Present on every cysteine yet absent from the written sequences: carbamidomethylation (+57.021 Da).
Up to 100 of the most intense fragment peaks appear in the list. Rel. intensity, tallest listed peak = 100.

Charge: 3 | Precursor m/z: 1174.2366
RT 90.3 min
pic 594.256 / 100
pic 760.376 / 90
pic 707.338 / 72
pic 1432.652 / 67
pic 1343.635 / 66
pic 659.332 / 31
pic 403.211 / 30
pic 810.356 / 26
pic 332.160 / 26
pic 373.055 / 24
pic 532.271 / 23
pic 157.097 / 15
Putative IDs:
* SPFFDIKPVSIDVIAGESADFECHVTGAQPMR (prob. 0.90)
Mods: only the fixed ones; Calculated mass: 3519.6803 Da; Cleavages seen: 8 of 31; Source protein: Titin (Ttn, A2ASS6); Organism: Mus musculus; Measured neutral mass: 3519.688 Da; Order not fixed by the main ion series: S1-F3, F4-D5, P8-D20, F21-V25, G27-Q29, P30-R32
Ions assigned: 594.256 b5, 760.376 y7, 707.338 b6, 1432.652 y12, 1343.635 y25^2, 659.332 y6, 403.211 y3, 332.160 b3, 157.097 a2

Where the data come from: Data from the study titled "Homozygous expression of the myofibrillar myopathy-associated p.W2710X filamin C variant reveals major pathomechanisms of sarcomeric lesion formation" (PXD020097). The material is from Mus musculus. Laser microdissection of type I and II soleus fiber sarcoplasm; formic acid lysis, reduction/alkylation, tryptic digestion; ~200 ng peptides on UltiMate 3000 nano LC coupled to Q Exactive, label-free DDA; Mascot search, spectral counting. Sample conditions: material: soleus muscle fiber sarcoplasm, laser-microdissected; extract: tryptic digest. Digestion of the proteins employed trypsin. Which instrument? Q Exactive.